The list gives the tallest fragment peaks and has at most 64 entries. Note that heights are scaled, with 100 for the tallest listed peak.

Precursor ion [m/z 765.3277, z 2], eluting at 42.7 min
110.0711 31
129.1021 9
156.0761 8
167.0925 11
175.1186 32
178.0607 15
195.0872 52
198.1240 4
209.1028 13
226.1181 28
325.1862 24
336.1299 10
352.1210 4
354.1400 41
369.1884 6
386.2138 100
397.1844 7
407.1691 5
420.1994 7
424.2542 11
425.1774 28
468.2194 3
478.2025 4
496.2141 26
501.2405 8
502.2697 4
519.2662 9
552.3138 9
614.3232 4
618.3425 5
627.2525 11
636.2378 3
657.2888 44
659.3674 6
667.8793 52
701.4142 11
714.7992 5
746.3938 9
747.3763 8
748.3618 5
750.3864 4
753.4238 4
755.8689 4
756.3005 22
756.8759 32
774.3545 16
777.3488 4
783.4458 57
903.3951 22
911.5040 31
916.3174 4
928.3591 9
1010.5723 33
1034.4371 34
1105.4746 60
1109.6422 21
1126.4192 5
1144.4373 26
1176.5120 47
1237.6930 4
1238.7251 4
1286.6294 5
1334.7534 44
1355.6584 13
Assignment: TDHAAMEC(cam)IDPNR
Estimated probability: 99%
Molecular formula: C60H96N20O23S2
Mass error: +0.6 ppm
Backbone bonds with an ion: 11 of 12
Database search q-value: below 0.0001
Protein: Urocanate hydratase (hutU, A0A414L0K9)
Residues: 457-469
Organism: Bacteroides intestinalis
Precursor neutral mass: 1528.641 Da
Marked peaks:
110.0711 31 immonium H
129.1021 9 ?
156.0761 8 ?
167.0925 11 ?
175.1186 32 y1
178.0607 15 ?
195.0872 52 ?
198.1240 4 ?
209.1028 13 int(HA)
226.1181 28 ?
325.1862 24 ?
336.1299 10 b3-H2O
352.1210 4 ?
354.1400 41 b3
369.1884 6 y3-NH3
386.2138 100 y3
397.1844 7 a4
407.1691 5 b4-H2O
420.1994 7 ?
424.2542 11 ?
425.1774 28 b4
468.2194 3 a5
478.2025 4 b5-H2O
496.2141 26 b5
501.2405 8 y4
502.2697 4 ?
519.2662 9 ?
552.3138 9 ?
614.3232 4 y5
618.3425 5 ?
627.2525 11 b6
636.2378 3 ?
657.2888 44 y11^2+
659.3674 6 ?
667.8793 52 ?
701.4142 11 ?
714.7992 5 y12^2+
746.3938 9 ?
747.3763 8 ?
748.3618 5 ?
750.3864 4 ?
753.4238 4 ?
755.8689 4 ?
756.3005 22 b7
756.8759 32 ?
774.3545 16 y6
777.3488 4 ?
783.4458 57 ?
903.3951 22 y7
911.5040 31 ?
916.3174 4 ?
928.3591 9 ?
1010.5723 33 ?
1034.4371 34 y8
1105.4746 60 y9
1109.6422 21 ?
1126.4192 5 b10-H2O
1144.4373 26 b10
1176.5120 47 y10
1237.6930 4 ?
1238.7251 4 ?
1286.6294 5 ?
1334.7534 44 ?
1355.6584 13 ?
Likely co-fragmented peptide: GHPQVVQPAIQQAR (2+), giving b2 = 195.0872, b4 = 420.1994, y4 = 502.2697, b5 = 519.2662, b7 = 746.3938, y7 = 783.4458, y8 = 911.5040, y9 = 1010.5723, y10 = 1109.6422, y11 = 1237.6930, y12 = 1334.7534

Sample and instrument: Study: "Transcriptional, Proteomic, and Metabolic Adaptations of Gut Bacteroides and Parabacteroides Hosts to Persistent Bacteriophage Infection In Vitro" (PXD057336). Digested with trypsin. Run on Orbitrap Exploris 480, fragmented with HCD.